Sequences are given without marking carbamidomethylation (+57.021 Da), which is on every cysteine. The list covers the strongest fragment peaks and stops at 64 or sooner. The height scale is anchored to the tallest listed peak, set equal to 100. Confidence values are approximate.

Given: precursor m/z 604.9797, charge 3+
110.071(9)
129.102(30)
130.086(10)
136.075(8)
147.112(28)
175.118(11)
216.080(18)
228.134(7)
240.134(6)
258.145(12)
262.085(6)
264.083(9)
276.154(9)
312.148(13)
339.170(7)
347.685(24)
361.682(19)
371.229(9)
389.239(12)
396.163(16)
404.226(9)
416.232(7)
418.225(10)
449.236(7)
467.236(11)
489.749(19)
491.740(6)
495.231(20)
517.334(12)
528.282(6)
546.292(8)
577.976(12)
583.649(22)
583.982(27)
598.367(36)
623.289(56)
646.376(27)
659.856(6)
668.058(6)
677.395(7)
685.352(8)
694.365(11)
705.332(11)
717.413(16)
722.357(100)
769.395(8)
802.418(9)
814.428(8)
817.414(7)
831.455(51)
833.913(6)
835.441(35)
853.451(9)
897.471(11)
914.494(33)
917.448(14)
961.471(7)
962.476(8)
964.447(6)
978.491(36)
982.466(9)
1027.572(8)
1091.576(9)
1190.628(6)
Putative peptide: SGNHVQVIM(+15.99)NAEKLEK (very high)
Molecular formula: C76H129N23O26S | Monoisotopic mass: 1811.9200 Da | Precursor error: -1.5 ppm | Precursor neutral mass: 1811.917 Da
Peak labels:
110.07  Imm-H
129.10  y1-H2O
130.09  y1-NH3
147.11  y1
228.13  VQ internal
258.15  y2-H2O
262.09  M(+15.99)N internal
276.15  y2
312.15  b6++
361.68  b7++
371.23  y3-H2O
389.24  y3
396.16  b4
416.23  y7++
418.23  b8++
467.24  a5
489.75  y8++
491.74  b9++
495.23  b5
517.33  y4
546.29  y9++
583.65  precursor-CH4SO+++
583.98  precursor-CH4SO+++ 13C
623.29  b6
646.38  y5
659.86  y11++
694.37  a7
705.33  b7-NH3
717.41  y6
722.36  b7
769.40  b14++
814.43  y7-NH3
831.46  y7
833.91  b15++
835.44  b8
914.49  y8-CH4SO
961.47  y8-NH3
978.49  y8
1027.57  y9-CH4SO
1091.58  y9

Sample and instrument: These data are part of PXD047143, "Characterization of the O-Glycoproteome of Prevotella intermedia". Derived from Prevotella intermedia ATCC 25611 = DSM 20706. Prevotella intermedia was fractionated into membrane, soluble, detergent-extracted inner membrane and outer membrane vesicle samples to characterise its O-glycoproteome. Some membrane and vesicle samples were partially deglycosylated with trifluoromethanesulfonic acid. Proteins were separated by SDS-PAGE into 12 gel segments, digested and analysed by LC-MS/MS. Sample details: strain: ATCC 25611. The sample was digested using trypsin. Measured on Orbitrap Fusion Lumos.